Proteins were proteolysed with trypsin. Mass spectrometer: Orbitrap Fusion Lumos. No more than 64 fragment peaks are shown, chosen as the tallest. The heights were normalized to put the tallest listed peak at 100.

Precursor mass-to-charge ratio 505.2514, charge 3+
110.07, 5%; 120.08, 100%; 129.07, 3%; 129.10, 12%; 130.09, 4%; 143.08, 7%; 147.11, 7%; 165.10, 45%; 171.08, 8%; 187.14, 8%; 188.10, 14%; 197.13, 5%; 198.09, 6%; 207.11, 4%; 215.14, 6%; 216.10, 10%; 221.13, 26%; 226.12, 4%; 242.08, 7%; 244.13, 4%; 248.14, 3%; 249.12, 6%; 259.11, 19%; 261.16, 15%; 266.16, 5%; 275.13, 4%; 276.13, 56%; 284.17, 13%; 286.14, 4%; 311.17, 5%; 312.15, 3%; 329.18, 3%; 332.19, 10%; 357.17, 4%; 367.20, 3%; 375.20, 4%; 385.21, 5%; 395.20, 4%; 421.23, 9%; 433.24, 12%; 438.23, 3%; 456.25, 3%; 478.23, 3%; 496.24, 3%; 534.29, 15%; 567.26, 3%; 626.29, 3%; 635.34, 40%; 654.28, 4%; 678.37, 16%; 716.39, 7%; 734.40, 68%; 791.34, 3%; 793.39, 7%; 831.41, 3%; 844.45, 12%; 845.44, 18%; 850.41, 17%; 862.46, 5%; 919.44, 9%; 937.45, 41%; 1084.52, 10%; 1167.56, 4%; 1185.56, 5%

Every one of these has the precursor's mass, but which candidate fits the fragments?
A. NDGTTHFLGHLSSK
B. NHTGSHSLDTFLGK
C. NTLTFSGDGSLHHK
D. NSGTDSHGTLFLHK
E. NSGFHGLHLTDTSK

It's C: NTLTFSGDGSLHHK. Matches among the b and y ions: 1 for A, 1 for B, 11 for C, 3 for D and 4 for E.

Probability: 99%
Peak identities:
mz,ion
110.07,imm. H
120.08,imm. F
129.10,y(1)-H2O
130.09,y(1)-NH3
147.11,y(1)
188.10,a(2)
198.09,b(2)-H2O
216.10,b(2)
266.16,y(2)-H2O
284.17,y(2)
312.15,b(3)-NH3
329.18,b(3)
421.23,y(3)
678.37,y(6)
793.39,y(7)
850.41,y(8)
919.44,y(9)-H2O
937.45,y(9)
1084.52,y(10)
1167.56,y(11)-H2O
1185.56,y(11)